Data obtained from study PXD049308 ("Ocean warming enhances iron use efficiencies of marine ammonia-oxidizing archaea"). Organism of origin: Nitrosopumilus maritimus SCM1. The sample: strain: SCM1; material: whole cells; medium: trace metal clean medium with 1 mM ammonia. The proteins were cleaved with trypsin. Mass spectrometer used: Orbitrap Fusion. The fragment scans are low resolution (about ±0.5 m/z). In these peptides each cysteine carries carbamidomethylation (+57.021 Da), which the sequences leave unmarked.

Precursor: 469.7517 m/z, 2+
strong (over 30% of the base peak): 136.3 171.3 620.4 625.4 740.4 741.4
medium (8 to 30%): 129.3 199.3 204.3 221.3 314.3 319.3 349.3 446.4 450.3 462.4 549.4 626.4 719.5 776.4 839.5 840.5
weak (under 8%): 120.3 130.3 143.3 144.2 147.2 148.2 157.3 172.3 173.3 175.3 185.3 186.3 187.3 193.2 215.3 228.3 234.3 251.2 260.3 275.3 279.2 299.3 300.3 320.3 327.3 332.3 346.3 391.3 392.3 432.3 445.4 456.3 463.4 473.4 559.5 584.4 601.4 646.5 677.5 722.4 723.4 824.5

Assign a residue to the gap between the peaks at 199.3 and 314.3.
They sit 115.0 apart, and that matches aspartate (D) (residue mass 115.0).

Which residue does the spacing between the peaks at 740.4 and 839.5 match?
The match is valine (V): gap 99.1, residue mass 99.1.

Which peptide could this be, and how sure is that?
VVDYLSSR
Certainty: 0.99

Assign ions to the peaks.
* 136.3 = immonium Y
* 157.3 = y(1)-18
* 171.3 = a(2)
* 175.3 = y(1)
* 199.3 = b(2)
* 314.3 = b(3)
* 332.3 = y(3)-17
* 349.3 = y(3)
* 445.4 = y(4)-17
* 462.4 = y(4)
* 463.4 = y(4) 13C
* 625.4 = y(5)
* 626.4 = y(5) 13C
* 677.5 = b(6)
* 722.4 = y(6)-18
* 723.4 = y(6)-17
* 740.4 = y(6)
* 741.4 = y(6) 13C
* 839.5 = y(7)
* 840.5 = y(7) 13C

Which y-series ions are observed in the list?
y1, y3, y4, y5, y6 and y7.

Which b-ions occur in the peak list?
b2, b3 and b6.

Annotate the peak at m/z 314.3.
m/z 314.3 represents b(3), namely the first 3 residues (VVD), charge 1+.

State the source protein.
3-isopropylmalate dehydratase large subunit (leuC, A9A5B7), residues 239 to 246.